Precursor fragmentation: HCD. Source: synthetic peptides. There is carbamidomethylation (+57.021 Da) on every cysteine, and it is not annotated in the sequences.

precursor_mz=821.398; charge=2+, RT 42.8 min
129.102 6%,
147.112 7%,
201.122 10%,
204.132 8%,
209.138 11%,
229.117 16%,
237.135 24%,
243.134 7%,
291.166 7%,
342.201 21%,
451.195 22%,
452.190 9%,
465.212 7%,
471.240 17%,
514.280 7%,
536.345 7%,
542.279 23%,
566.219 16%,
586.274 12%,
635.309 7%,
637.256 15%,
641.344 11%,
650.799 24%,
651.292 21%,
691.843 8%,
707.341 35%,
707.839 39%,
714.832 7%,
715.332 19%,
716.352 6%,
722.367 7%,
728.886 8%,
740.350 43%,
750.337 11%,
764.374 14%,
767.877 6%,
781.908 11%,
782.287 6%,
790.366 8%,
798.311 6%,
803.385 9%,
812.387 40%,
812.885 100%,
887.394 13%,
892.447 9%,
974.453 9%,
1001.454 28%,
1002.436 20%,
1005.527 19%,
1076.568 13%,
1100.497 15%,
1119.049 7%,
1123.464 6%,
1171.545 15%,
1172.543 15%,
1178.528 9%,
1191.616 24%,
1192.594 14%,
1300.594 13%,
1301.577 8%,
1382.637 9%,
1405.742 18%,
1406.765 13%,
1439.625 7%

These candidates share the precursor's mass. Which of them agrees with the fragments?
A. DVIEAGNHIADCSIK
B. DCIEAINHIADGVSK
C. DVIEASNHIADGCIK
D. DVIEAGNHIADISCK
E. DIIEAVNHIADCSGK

Final answer: E, DIIEAVNHIADCSGK. How many b and y ions match? 1 for A, 1 for B, 1 for C, 1 for D and 24 for E.

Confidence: near certain
Ions assigned: 129.102: y1-18, 147.112: y1, 201.122: a2, 204.132: y2, 229.117: b2, 243.134: int IE, 291.166: y3, 342.201: b3, 451.195: y4, 471.240: b4, 514.280: a5, 542.279: b5, 566.219: y5, 586.274: y11(2+), 637.256: y6, 641.344: b6, 650.799: y12(2+), 707.341: y13(2+), 707.839: y13(2+) M+1, 750.337: y7, 812.387: precursor-18(2+), 812.885: precursor-17(2+), 887.394: y8, 892.447: b8, 1001.454: y9, 1005.527: b9, 1076.568: b10, 1100.497: y10, 1171.545: y11, 1172.543: y11 M+1, 1191.616: b11, 1300.594: y12